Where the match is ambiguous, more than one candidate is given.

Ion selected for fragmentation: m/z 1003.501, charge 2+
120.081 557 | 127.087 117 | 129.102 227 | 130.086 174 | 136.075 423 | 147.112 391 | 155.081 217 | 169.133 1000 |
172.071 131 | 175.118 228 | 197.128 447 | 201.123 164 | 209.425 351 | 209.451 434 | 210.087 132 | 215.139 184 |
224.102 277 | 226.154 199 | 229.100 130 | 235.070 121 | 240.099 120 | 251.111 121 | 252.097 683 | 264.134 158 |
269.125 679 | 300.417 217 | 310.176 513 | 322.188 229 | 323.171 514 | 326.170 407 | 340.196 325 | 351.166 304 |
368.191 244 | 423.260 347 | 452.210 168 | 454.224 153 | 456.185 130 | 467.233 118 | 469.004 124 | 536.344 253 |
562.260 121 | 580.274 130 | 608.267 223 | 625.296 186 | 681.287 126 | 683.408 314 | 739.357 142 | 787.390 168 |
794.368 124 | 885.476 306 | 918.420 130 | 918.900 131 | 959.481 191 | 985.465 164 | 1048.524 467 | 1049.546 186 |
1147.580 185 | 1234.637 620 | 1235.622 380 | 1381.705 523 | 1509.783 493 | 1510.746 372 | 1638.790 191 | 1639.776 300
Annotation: no ion series assigned
Potential peptides: unidentified

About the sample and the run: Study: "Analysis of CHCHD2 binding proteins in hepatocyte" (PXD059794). The biological source of the sample is Mus musculus. Sample details: material: primary hepatocytes; genotype: overexpression of human CHCHD2 (adenovirus); extract: co-immunoprecipitation eluate. The protease used was trypsin. Measured on Q Exactive HF.